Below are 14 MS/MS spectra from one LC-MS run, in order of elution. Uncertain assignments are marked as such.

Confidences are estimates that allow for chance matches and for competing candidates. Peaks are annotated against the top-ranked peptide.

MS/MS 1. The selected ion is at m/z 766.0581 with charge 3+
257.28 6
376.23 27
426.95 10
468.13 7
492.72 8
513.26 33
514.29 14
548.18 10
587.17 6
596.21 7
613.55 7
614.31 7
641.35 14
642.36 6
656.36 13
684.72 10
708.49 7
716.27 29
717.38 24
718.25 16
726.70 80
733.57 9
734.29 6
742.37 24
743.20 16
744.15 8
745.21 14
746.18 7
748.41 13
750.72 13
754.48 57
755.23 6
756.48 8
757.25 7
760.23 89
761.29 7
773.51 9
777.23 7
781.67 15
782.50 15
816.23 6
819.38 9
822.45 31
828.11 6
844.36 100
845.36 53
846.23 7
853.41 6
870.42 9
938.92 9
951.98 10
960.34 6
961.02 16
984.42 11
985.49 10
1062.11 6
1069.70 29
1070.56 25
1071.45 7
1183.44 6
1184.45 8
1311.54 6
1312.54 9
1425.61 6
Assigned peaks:
- 257.28: y(2)(2+)
- 376.23: y(1)
- 492.72: y(6)(2+)
- 513.26: y(2)
- 514.29: y(2) iso1
- 587.17: b(3)
- 641.35: y(3)
- 642.36: y(3) iso1
- 656.36: b(9)(2+)
- 716.27: b(4)
- 726.70: y(10)(2+)
- 742.37: y(4)
- 777.23: b(11)(2+)
- 819.38: b(12)-18(2+) or b(12)-17(2+)
- 828.11: b(12)(2+)
- 844.36: b(5)
- 845.36: b(5) iso1
- 853.41: y(5)-17
- 870.42: y(5)
- 938.92: y(13)-18(2+)
- 960.34: b(14)(2+)
- 984.42: y(6)
- 1183.44: b(8)
- 1311.54: b(9)
- 1425.61: b(10)
First choice: [TMT6plex]-GNWEQPQNQNQTQHK[TMT6plex] via the M+1 peak
Estimated probability: 85%

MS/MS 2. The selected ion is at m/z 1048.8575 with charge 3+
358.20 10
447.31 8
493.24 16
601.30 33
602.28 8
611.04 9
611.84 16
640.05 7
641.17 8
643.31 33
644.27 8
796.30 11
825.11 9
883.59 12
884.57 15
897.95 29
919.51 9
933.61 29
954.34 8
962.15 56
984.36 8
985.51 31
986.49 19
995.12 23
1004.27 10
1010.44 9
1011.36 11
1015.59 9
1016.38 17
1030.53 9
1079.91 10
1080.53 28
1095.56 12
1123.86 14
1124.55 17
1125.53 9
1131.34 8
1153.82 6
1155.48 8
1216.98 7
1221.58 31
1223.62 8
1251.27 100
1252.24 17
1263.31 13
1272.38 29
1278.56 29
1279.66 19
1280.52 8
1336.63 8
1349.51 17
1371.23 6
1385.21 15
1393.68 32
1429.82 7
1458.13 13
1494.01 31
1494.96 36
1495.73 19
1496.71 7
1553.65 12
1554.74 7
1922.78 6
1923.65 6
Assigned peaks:
- 640.05: y(11)(2+)
- 897.95: b(13)(2+)
- 933.61: b(14)(2+)
- 984.36: b(15)(2+)
- 1011.36: y(18)(2+)
- 1095.56: a(7)
- 1124.55: y(20)-17(2+) or y(20)-18(2+)
- 1278.56: y(11)
- 1279.66: y(11) iso1
- 1336.63: b(21)(2+)
- 1349.51: y(12)
First choice: [TMT6plex]-YNQPFEDTPVVQM[Oxidation]ATLTYETPQGLR via the M+1 peak
Estimated probability: 40%
Close rivals: [TMT6plex]-YN[Deamidated]QPFEDTPVVQM[Oxidation]ATLTYETPQGLR (5%)
Either deamidation, or the instrument picked a heavier isotope.

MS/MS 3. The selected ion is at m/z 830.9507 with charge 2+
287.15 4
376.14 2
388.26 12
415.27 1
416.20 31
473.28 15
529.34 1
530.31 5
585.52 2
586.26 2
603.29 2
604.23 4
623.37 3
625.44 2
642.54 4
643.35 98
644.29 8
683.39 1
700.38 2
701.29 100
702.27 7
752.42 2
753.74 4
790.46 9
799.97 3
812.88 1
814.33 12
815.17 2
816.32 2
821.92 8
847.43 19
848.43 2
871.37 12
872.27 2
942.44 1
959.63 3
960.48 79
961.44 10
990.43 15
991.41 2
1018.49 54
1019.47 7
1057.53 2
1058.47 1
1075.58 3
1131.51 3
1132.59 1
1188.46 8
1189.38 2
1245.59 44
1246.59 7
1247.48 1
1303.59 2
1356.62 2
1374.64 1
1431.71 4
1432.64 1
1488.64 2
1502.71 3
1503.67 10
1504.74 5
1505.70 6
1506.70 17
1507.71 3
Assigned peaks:
- 287.15: b(1)
- 376.14: y(1)
- 388.26: a(2)
- 416.20: b(2)
- 623.37: y(10)(2+)
- 821.92: prec-18(2+)
- 1075.58: y(8)
- 1245.59: y(10)
- 1246.59: y(10) iso1
First choice: [TMT6plex]-GEP[Oxidation]GP[Oxidation]M[Oxidation]GIP[Oxidation]GVK[TMT6plex]
Estimated probability: 40%

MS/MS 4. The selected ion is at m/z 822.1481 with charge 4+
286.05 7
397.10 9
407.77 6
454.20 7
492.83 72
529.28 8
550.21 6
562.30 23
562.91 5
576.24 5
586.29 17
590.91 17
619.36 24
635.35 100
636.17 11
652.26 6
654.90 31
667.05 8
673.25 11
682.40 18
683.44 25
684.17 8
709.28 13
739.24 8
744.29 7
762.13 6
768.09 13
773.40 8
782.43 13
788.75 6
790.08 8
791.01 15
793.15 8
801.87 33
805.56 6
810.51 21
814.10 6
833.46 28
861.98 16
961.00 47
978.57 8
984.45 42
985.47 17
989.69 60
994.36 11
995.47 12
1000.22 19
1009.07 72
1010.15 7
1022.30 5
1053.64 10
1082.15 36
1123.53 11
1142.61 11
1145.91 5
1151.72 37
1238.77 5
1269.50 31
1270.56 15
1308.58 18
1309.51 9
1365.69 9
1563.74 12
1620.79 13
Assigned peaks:
- 407.77: y(8)(2+)
- 492.83: y(10)(2+)
- 529.28: y(5)
- 550.21: y(11)(2+)
- 562.30: b(9)(2+)
- 586.29: y(6)
- 590.91: b(10)(2+)
- 619.36: b(11)(2+)
- 635.35: y(13)(2+)
- 654.90: b(12)(2+)
- 682.40: b(5)
- 683.44: b(13)(2+)
- 782.43: a(6) or b(15)(2+)
- 801.87: b(16)-18(2+)
- 810.51: b(6)
- 833.46: y(17)(2+)
- 861.98: y(18)(2+)
- 961.00: y(20)(2+)
- 978.57: b(8)-17
- 984.45: y(10)
- 985.47: y(10) iso1
- 989.69: y(21)(2+)
- 995.47: b(8)
- 1000.22: b(20)-18(2+)
- 1009.07: b(20)(2+)
- 1053.64: y(23)(2+)
- 1082.15: y(24)(2+)
- 1123.53: b(9)
- 1142.61: b(23)-18(2+)
- 1145.91: y(25)(2+)
- 1151.72: b(23)(2+)
- 1238.77: y(27)(2+)
- 1269.50: y(13)
- 1270.56: y(13) iso1
- 1308.58: b(12)
- 1309.51: b(12) iso1
- 1365.69: b(13)
- 1563.74: b(15)
- 1620.79: b(16)
First choice: [TMT6plex]-GPQGLQGQQGGAGPTGPP[Oxidation]GEP[Oxidation]GDP[Oxidation]GPMGPIGSR
Estimated probability: 35%

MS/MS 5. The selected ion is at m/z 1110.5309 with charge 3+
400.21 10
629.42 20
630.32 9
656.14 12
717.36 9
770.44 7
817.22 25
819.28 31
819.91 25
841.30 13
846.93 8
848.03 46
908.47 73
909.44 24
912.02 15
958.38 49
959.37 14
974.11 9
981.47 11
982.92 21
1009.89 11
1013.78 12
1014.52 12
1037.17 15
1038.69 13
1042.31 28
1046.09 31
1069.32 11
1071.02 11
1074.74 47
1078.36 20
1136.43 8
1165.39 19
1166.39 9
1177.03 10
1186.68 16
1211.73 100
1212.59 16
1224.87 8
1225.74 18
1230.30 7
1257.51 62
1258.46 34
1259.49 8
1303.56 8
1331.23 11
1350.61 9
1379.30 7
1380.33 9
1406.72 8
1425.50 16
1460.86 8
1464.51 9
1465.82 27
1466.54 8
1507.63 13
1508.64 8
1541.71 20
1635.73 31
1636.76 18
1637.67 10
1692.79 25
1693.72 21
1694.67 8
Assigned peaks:
- 400.21: b(2)
- 629.42: y(13)(2+)
- 717.36: y(7)
- 770.44: y(8)-18
- 819.28: y(17)(2+)
- 846.93: b(16)(2+)
- 848.03: y(18)(2+)
- 908.47: b(8)
- 909.44: b(8) iso1
- 912.02: y(19)(2+)
- 958.38: y(10)
- 959.37: y(10) iso1
- 1013.78: y(21)(2+)
- 1037.17: b(20)(2+)
- 1078.36: y(22)(2+) or b(10)
- 1186.68: b(23)(2+)
- 1211.73: y(25)(2+)
- 1257.51: y(13)
- 1258.46: y(13) iso1
- 1303.56: b(12)
- 1350.61: b(27)(2+)
- 1379.30: b(28)(2+)
- 1425.50: y(15)-18
- 1465.82: y(31)(2+)
- 1507.63: b(14)
- 1508.64: b(14) iso1
- 1635.73: b(15)
- 1636.76: b(15) iso1
- 1692.79: b(16)
- 1693.72: b(16) iso1
First choice: [TMT6plex]-GLP[Oxidation]GPP[Oxidation]GAP[Oxidation]GPQGFQGPPGEP[Oxidation]GEP[Oxidation]GASGPM[Oxidation]GPR
Estimated probability: 30%

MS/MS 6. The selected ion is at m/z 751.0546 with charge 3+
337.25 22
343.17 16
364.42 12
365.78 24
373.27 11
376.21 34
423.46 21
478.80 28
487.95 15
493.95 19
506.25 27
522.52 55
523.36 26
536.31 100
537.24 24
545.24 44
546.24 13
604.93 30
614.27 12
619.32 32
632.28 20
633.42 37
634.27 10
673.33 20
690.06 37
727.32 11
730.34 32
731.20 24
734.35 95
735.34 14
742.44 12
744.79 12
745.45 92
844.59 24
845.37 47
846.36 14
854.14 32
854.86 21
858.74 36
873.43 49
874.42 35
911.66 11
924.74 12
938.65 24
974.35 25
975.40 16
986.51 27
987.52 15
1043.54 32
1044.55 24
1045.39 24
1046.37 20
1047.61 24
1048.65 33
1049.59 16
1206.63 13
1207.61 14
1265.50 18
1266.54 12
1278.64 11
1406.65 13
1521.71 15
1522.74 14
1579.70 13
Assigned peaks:
- 337.25: y(3)(2+)
- 365.78: y(4)(2+)
- 373.27: b(5)(2+)
- 376.21: y(1)
- 487.95: y(6)(2+)
- 522.52: b(8)(2+)
- 536.31: y(2)
- 537.24: y(2) iso1
- 545.24: b(3)
- 546.24: b(3) iso1
- 604.93: y(8)(2+)
- 614.27: b(4)-18
- 632.28: b(4)
- 633.42: y(9)(2+)
- 673.33: y(3)
- 690.06: y(10)(2+)
- 727.32: b(5)-18
- 730.34: y(4)
- 845.37: y(5)
- 846.36: y(5) iso1
- 854.14: y(13)(2+)
- 858.74: b(14)(2+)
- 873.43: b(6)
- 874.42: b(6) iso1
- 911.66: y(14)(2+)
- 938.65: b(15)(2+)
- 974.35: y(6)
- 975.40: y(6) iso1
- 986.51: b(7)
- 987.52: b(7) iso1
- 1043.54: b(8)
- 1044.55: b(8) iso1
- 1045.39: y(7)
- 1046.37: y(7) iso1
- 1206.63: b(9)
- 1265.50: y(9)
- 1266.54: y(9) iso1
- 1406.65: b(11)
- 1521.71: b(12)
- 1522.74: b(12) iso1
First choice: [TMT6plex]-SIDSLQLGYAEDGHC[Carbamidomethyl]K[TMT6plex]
Estimated probability: 99%

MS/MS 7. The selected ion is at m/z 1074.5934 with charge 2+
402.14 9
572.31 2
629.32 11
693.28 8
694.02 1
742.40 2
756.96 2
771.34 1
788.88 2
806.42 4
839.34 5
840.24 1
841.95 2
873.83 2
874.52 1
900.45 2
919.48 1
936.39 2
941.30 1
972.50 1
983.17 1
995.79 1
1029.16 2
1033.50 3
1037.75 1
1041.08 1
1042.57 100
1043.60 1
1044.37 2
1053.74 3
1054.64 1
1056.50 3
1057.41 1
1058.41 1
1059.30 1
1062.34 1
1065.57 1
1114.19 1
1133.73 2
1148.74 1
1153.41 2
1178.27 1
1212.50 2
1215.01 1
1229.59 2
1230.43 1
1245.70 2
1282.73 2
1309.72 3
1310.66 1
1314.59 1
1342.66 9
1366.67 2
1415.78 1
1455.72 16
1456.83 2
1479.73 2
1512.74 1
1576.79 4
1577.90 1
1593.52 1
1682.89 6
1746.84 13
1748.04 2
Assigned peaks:
- 402.14: b(2)
- 693.28: y(4)
- 806.42: y(5)
- 839.34: b(7)
- 840.24: b(7) iso1
- 873.83: y(15)(2+)
- 1033.50: b(9)
- 1229.59: b(11)
- 1230.43: b(11) iso1
- 1309.72: y(10)
- 1310.66: y(10) iso1
- 1342.66: b(12)
- 1455.72: b(13)
- 1456.83: b(13) iso1
- 1576.79: y(13)
- 1577.90: y(13) iso1
- 1746.84: y(15)
First choice: [TMT6plex]-GDP[Oxidation]GPP[Oxidation]GPPPVILP[Oxidation]GM[Oxidation]K[TMT6plex]
Estimated probability: 70%

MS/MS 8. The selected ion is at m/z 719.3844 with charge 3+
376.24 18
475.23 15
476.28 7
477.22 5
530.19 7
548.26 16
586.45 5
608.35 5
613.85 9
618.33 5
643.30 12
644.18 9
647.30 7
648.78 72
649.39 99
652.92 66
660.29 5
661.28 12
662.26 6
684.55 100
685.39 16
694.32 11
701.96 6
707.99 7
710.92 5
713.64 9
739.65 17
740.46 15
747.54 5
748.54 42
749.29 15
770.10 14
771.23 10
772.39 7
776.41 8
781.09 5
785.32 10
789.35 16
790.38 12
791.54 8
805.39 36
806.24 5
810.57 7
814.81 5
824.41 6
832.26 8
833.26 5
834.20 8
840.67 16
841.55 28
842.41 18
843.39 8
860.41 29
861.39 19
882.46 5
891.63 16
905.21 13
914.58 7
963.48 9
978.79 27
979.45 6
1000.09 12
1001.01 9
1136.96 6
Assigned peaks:
- 376.24: y(1)
- 475.23: y(2)
- 477.22: b(4)
- 530.19: b(5)-18
- 548.26: b(5)
- 643.30: b(6)-18
- 648.78: y(9)(2+)
- 652.92: y(15)(3+)
- 661.28: b(6)
- 662.26: b(6) iso1
- 684.55: y(10)(2+)
- 713.64: prec-18(3+)
- 748.54: y(11)(2+)
- 785.32: b(14)(2+)
- 789.35: b(7)
- 805.39: y(12)(2+)
- 840.67: y(13)(2+)
- 841.55: b(15)(2+)
- 860.41: b(8)
- 861.39: b(8) iso1
- 905.21: y(14)(2+)
- 978.79: y(15)(2+)
First choice: TVFEALQAPAC[Carbamidomethyl]HENLVK[TMT6plex]
Estimated probability: 99%

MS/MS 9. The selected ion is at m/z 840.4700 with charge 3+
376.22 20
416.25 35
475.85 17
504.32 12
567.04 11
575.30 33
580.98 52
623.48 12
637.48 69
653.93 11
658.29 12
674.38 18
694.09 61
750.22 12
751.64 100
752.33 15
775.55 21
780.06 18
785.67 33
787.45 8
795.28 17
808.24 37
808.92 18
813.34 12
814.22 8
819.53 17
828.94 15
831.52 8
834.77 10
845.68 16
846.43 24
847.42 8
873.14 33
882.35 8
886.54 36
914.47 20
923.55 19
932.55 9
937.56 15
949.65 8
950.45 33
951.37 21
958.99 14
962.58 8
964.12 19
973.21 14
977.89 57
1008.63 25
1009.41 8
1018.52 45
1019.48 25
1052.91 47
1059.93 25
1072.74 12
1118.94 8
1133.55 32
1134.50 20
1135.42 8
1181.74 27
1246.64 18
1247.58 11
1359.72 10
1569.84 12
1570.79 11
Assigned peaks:
- 376.22: y(1)
- 416.25: b(2)
- 475.85: b(8)(2+)
- 504.32: y(2)
- 575.30: y(3)
- 580.98: b(10)(2+)
- 637.48: b(11)(2+)
- 674.38: y(4)
- 694.09: b(12)(2+)
- 751.64: b(13)(2+)
- 775.55: y(5)
- 780.06: b(14)(2+)
- 785.67: y(13)(2+)
- 795.28: b(7)-18
- 813.34: b(7)
- 814.22: b(7) iso1
- 834.77: prec-18(3+)
- 846.43: y(6)
- 847.42: y(6) iso1
- 873.14: b(16)(2+)
- 914.47: b(17)-18(2+)
- 923.55: b(17)(2+)
- 950.45: b(8)
- 951.37: b(8) iso1
- 964.12: b(18)-18(2+)
- 973.21: b(18)(2+)
- 1008.63: b(19)(2+)
- 1018.52: y(8)
- 1019.48: y(8) iso1
- 1052.91: y(19)(2+)
- 1072.74: b(20)(2+)
- 1133.55: y(9)
- 1134.50: y(9) iso1
- 1246.64: y(10)
- 1247.58: y(10) iso1
- 1359.72: y(11)
- 1569.84: y(13)
- 1570.79: y(13) iso1
First choice: [TMT6plex]-ADPAAASHPLLLN[Deamidated]GDATVAQK[TMT6plex]
Estimated probability: 98%

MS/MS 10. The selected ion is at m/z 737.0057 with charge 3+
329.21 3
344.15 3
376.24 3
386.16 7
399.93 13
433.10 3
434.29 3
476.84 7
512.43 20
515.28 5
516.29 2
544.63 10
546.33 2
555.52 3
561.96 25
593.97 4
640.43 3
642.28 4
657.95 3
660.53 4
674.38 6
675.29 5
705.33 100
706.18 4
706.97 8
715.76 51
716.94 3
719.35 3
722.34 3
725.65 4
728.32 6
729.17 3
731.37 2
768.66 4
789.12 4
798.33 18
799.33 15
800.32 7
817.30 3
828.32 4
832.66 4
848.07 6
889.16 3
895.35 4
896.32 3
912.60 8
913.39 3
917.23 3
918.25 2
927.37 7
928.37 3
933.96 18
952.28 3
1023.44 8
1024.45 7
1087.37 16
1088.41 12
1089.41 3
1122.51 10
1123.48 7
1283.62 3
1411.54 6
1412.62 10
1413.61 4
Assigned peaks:
- 329.21: y(3)
- 386.16: y(4)
- 399.93: y(8)(2+)
- 512.43: b(8)(2+)
- 515.28: y(5)
- 544.63: y(10)(2+)
- 561.96: b(9)(2+)
- 657.95: y(13)(2+)
- 798.33: y(8)
- 895.35: b(6)
- 912.60: b(15)(2+)
- 927.37: y(9)
- 928.37: y(9) iso1
- 1023.44: b(8)
- 1087.37: y(10)
- 1088.41: y(10) iso1
- 1122.51: b(9)
- 1123.48: b(9) iso1
- 1411.54: b(11)
First choice: [TMT6plex]-GMLC[Carbamidomethyl]GFGAVC[Carbamidomethyl]EPN[Deamidated]AEGPGR
Estimated probability: 90%

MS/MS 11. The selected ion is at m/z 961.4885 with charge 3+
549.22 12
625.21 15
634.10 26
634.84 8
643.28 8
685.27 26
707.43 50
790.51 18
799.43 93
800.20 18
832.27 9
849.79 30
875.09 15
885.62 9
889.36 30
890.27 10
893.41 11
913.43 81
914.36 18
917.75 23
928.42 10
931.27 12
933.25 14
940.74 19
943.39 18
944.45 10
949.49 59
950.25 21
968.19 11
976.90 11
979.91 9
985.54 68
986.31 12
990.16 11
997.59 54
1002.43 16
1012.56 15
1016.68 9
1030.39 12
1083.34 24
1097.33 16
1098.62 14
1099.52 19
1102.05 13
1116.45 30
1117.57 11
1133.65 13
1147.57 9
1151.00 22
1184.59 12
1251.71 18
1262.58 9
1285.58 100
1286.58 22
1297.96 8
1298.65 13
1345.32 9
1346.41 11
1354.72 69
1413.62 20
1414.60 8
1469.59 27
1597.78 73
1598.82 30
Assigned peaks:
- 685.27: b(5)
- 707.43: y(13)(2+)
- 790.51: y(15)-18(2+)
- 799.43: y(15)(2+)
- 832.27: y(7)
- 849.79: y(16)(2+)
- 875.09: b(16)-18(2+)
- 889.36: y(8)
- 890.27: y(8) iso1
- 893.41: y(17)(2+)
- 913.43: b(7)
- 914.36: b(7) iso1
- 985.54: y(19)(2+)
- 997.59: b(18)(2+)
- 1002.43: y(9)
- 1097.33: b(9)
- 1099.52: y(21)(2+) or y(10)-17
- 1116.45: y(10)
- 1117.57: y(10) iso1
- 1133.65: b(21)(2+)
- 1184.59: b(10)
- 1262.58: b(23)(2+)
- 1285.58: b(11)
- 1286.58: b(11) iso1
- 1297.96: b(24)(2+)
- 1354.72: b(25)(2+)
- 1413.62: y(13)
- 1414.60: y(13) iso1
- 1469.59: b(13)
- 1597.78: y(15)
- 1598.82: y(15) iso1
First choice: [TMT6plex]-PSSPSPMPSSTPSPSLNLGNTEEAIR
Estimated probability: 90%

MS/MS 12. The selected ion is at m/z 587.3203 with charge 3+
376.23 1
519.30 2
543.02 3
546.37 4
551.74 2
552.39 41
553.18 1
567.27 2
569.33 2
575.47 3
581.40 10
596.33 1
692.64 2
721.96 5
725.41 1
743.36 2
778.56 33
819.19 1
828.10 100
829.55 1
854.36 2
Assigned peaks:
- 581.40: prec-18(3+)
- 721.96: b(11)(2+)
- 778.56: b(12)(2+)
- 828.10: b(13)(2+)
- 854.36: y(8)
First choice: [TMT6plex]-LTTPTYGDLNHLVS
Estimated probability: 90%

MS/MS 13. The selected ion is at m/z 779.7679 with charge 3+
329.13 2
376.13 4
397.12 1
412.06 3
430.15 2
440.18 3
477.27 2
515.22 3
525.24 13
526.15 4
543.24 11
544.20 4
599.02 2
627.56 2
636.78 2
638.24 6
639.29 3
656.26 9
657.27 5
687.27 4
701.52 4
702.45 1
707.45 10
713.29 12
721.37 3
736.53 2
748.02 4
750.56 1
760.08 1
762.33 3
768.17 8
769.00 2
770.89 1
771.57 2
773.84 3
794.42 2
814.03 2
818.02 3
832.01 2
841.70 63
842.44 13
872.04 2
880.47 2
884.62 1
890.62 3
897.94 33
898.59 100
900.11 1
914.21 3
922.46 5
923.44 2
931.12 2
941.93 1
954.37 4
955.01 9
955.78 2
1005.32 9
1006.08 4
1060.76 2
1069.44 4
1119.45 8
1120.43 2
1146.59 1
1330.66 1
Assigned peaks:
- 329.13: b(3)
- 376.13: y(1)
- 412.06: b(4)-18
- 430.15: b(4)
- 515.22: a(5)
- 525.24: b(5)-18
- 543.24: b(5)
- 544.20: b(5) iso1
- 638.24: b(6)-18
- 656.26: b(6)
- 657.27: b(6) iso1
- 707.45: y(17)-17(3+) or y(17)-18(3+)
- 713.29: y(17)(3+)
- 736.53: y(11)(2+)
- 773.84: prec-18(3+)
- 841.70: y(13)(2+)
- 880.47: b(16)(2+)
- 897.94: y(14)(2+)
- 931.12: b(17)(2+)
- 955.01: y(15)(2+)
- 1005.32: y(16)(2+)
First choice: AEQTILPLVDEALQHTTTK[TMT6plex]
Estimated probability: 99%

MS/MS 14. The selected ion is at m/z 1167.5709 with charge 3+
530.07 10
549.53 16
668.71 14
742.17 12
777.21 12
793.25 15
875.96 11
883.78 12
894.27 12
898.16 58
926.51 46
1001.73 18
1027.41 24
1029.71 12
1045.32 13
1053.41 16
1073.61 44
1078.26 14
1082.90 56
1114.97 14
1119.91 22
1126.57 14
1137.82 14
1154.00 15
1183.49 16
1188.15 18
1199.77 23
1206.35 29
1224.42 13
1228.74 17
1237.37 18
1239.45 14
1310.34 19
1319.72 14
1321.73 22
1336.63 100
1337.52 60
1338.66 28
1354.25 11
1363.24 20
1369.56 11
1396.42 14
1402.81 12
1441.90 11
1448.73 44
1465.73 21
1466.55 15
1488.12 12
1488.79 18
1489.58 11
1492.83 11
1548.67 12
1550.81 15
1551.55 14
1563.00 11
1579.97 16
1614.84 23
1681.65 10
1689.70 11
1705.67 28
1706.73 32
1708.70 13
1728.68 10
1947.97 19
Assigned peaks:
- 668.71: y(12)(2+)
- 777.21: b(11)(2+)
- 793.25: b(5)
- 898.16: b(13)(2+)
- 926.51: b(14)(2+)
- 1027.41: y(9)
- 1053.41: b(7)
- 1073.61: b(17)-18(2+)
- 1082.90: b(17)(2+)
- 1224.42: y(22)(2+)
- 1237.37: b(20)(2+)
- 1239.45: y(11)
- 1336.63: y(12)
- 1337.52: y(12) iso1
- 1354.25: y(24)(2+)
- 1402.81: y(25)-18(2+)
- 1492.83: b(25)(2+)
- 1551.55: y(14)
- 1614.84: b(27)(2+)
- 1681.65: b(12)
- 1705.67: y(16)
- 1706.73: y(16) iso1
First choice: [TMT6plex]-DYLGDFIEHYAQLGPSQPPDLAQAQDEPR via the M+1 peak
Estimated probability: 85%

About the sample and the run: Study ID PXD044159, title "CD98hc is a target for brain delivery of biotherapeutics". Species: Homo sapiens. The study engineers an Fc-based transport vehicle binding CD98hc (SLC3A2) to carry antibodies across the blood-brain barrier, and characterises its kinetics and biodistribution in knock-in mice and cynomolgus monkeys. These runs are TMT-multiplexed proteomics of isolated brain vessels (capillaries), likely used to profile membrane transporter targets such as CD98hc at the blood-brain barrier. The runs are two TMT sets, each split into 8 high-pH fractions. The digestion used trypsin. Fragmentation: CID; instrument: Orbitrap Fusion. Fragment m/z values are accurate only to about 0.5.